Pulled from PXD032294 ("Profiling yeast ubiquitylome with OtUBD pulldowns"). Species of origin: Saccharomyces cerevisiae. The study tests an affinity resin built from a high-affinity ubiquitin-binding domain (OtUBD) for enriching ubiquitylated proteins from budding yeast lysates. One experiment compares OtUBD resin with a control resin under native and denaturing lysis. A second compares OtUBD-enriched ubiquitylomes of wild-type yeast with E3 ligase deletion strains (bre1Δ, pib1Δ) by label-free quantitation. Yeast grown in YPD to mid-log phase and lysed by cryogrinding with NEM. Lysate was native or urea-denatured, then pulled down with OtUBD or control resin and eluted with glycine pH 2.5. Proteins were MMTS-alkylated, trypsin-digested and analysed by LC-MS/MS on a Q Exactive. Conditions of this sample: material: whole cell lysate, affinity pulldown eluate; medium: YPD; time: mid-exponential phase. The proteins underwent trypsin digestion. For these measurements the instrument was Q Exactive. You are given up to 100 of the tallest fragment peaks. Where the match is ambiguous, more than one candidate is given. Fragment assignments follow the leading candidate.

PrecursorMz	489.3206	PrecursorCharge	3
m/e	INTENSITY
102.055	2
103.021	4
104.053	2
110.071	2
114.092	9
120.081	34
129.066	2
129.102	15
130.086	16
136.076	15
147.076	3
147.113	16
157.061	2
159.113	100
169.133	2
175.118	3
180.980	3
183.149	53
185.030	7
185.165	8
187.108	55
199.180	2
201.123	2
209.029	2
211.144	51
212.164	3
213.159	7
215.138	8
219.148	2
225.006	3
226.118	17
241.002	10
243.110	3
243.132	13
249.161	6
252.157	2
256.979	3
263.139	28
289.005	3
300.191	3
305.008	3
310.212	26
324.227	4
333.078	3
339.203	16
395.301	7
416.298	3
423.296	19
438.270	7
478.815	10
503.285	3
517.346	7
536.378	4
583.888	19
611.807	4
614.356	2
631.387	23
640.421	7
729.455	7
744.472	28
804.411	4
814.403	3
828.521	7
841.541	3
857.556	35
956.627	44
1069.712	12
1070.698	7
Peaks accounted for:
ion	m/z
y1+ +K	147.113
y3+ +LR	416.298
y4+ +T	517.346
y5+ +N	631.387
y6+ +L	744.472
y7+ +L	857.556
y8+ +V	956.627
y8++	478.815
y9+ +I	1069.712
y10++ +P	583.888
y11++ +L	640.421
b2+ +SV	187.108
b3+ +L	300.191
y1-H2O+	129.102
y1-NH3+	130.086
y5-NH3+	614.356
a2+	159.113
int LP-CO	183.149
int VL-CO	185.165
int LP	211.144
int VL	213.159
int TL	215.138
int VLP	310.212
int LPI	324.227
int VLPI	423.296
int PIVLL	536.378
Proposed sequence: SVLPIVLLNTLRK - 0.99
Modified residues: none
Chemical formula: C68H124N18O17
Calculated monoisotopic mass: 1464.9392 Da
Error: +0.5 ppm
Explained intensity: 68%
Cleavages seen: 10 of 12
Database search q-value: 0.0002